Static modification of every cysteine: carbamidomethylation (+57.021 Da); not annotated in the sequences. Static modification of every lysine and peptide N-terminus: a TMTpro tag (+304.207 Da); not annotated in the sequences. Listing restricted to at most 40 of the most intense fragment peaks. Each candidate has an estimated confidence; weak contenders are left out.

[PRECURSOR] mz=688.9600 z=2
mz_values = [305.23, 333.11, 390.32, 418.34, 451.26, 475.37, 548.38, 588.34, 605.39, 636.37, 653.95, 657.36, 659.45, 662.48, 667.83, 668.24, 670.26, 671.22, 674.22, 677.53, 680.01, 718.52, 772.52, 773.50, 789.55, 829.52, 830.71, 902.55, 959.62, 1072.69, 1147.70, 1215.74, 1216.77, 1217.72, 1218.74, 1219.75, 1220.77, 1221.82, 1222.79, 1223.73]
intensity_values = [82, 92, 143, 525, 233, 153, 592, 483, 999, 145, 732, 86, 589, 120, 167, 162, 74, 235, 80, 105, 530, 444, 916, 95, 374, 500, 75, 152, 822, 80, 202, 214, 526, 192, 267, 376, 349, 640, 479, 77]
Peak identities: 451.26 y1 +K, 548.38 y2 +P, 605.39 y3 +G, 718.52 y4 +L, 789.55 y5 +A, 902.55 y6 +L, 959.62 y7 +G, 418.34 b1 +I, 475.37 b2 +G, 588.34 b3 +L, 659.45 b4 +A, 772.52 b5 +L, 829.52 b6 +G, 390.32 a1, 680.01 precursor-H2O++, 773.50 b5 iso1, 830.71 b6 iso1
Peptide matches:
1. IGLALGPK (confidence 0.99)
Modified residues: only the fixed ones
Matched intensity: 58%
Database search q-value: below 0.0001
Neutral mass: 1375.905 Da

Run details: Species sampled: Streptomyces formicae. Cleaved with trypsin. Run on Orbitrap Eclipse, fragmented with CID. Low-resolution MS/MS; allow 0.5 m/z on fragment masses.